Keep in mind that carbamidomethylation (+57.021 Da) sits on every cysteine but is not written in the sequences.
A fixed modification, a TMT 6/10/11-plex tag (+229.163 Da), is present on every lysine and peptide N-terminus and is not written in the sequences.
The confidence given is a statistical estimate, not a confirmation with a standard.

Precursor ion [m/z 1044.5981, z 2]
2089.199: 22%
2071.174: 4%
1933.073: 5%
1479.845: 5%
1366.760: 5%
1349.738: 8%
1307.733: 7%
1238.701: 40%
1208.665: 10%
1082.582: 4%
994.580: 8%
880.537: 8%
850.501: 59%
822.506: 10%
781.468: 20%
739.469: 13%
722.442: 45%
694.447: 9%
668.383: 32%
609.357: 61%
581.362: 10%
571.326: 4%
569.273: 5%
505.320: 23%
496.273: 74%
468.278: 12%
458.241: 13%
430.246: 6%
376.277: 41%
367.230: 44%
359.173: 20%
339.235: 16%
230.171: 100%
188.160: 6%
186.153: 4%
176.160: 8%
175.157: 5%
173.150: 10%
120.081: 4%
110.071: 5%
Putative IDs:
* HELLQPFNVLYEK, 0.99
Modified residues: only the fixed ones; Chemical formula: C93[13C]8H156N20[15N]2O25; Calculated mass: 2087.1821 Da; Mass error: -0.2 ppm; Share of listed intensity explained: 89%; Backbone bonds with an ion: 12 of 12; Protein: Proliferation-associated protein 2G4 (PA2G4, Q9UQ80); Residues: 299-311; Order taken from the database: none
Peak identities:
2089.199: 22% n/a
2071.174: 4% n/a
1933.073: 5% n/a
1479.845: 5% y10+
1366.760: 5% y9+
1349.738: 8% y9-NH3+
1307.733: 7% b9+
1238.701: 40% y8+
1208.665: 10% b8+
1082.582: 4% n/a
994.580: 8% y6+
880.537: 8% y5+
850.501: 59% b5+
822.506: 10% a5+
781.468: 20% y4+
739.469: 13% n/a
722.442: 45% b4+
694.447: 9% a4+
668.383: 32% y3+
609.357: 61% b3+
581.362: 10% a3+
571.326: 4% y7++
569.273: 5% n/a
505.320: 23% y2+
496.273: 74% b2+
468.278: 12% a2+
458.241: 13% int. PFNV
430.246: 6% n/a
376.277: 41% y1+
367.230: 44% b1+
359.173: 20% int. PFN
339.235: 16% a1+
230.171: 100% intact tag
188.160: 6% n/a
186.153: 4% n/a
176.160: 8% n/a
175.157: 5% n/a
173.150: 10% n/a
120.081: 4% Imm-F
110.071: 5% Imm-H

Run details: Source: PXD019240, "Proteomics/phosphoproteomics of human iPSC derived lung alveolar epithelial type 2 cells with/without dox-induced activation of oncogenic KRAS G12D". Taxonomy: Homo sapiens. Sample details: strain: iPSC line with NKX2-1 GFP and SFTPC tdTomato reporters; material: iPSC-derived alveolar epithelial type 2 cells; genotype: doxycycline-inducible KRAS G12D in AAVS1; extract: whole proteome; tmt mix: doxycycline vs vehicle. The proteins were cleaved with trypsin. The mass spectrometer used for acquisition was Q Exactive HF-X. Fragment m/z values are singly charged equivalents where a charge could be assigned, and as recorded otherwise.